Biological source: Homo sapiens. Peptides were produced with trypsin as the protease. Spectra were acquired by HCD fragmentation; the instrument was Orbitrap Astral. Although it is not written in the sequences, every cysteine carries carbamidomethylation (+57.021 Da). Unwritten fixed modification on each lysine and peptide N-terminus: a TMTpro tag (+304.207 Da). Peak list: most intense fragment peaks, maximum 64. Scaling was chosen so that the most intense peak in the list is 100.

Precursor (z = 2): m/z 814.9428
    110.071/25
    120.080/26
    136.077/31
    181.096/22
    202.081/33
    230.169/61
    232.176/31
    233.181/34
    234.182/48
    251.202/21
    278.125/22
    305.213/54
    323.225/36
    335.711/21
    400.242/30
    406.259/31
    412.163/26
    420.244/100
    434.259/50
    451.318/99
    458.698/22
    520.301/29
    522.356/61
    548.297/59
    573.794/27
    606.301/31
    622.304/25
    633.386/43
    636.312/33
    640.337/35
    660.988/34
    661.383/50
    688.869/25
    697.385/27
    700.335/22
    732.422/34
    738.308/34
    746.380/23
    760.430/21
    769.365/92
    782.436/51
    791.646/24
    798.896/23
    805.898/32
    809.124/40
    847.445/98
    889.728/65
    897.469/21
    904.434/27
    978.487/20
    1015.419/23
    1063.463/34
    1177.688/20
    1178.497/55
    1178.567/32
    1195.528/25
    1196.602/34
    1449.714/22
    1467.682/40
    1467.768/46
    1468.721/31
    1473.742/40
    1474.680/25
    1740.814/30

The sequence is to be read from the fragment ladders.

The precursor, m/z 814.9428 with charge state 2+, has neutral mass 1627.871 Da.

We read the y series from the C-terminus, starting from water plus a proton (19.018):
y1 451.318: +432.300 = K(+304.21)
y2 522.356: +71.038 = A
y4 782.436: +260.080 = maybe E + M; order not shown
y5 897.469: +115.033 = D
Last y ion to MH+: 731.41 = unidentified residues

From a start of one proton (1.007), the b ions read from the N-terminal end:
b1 434.259: +433.252 = E with the terminal +304.21
b2 548.297: +114.038 = N
b3 661.383: +113.086 = L/I
b4 732.422: +71.039 = A
b5 847.445: +115.023 = D
b6 978.487: +131.042 = M
b8 1178.567: +200.080 = maybe A + E; order not shown
MH+ minus water minus the last b ion: 432.30 = K(+304.21)

Across the two ladders, b 978.487 to the complement of y 522.356: 129.04 = E

We match the spectrum to ENLADMEAK, calculated mass 1627.874 Da. The ladders do not distinguish L from I.

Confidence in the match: very high, 99%
Fragment assignments: 305.21 [whole tag]; 406.26 [a1+]; 434.26 [b1+]; 451.32 [y1+]; 520.30 [a2+]; 522.36 [y2+]; 548.30 [b2+]; 633.39 [a3+]; 661.38 [b3+]; 732.42 [b4+]; 782.44 [y4+]; 847.45 [b5+]; 897.47 [y5+]; 978.49 [b6+]; 1178.57 [b8+]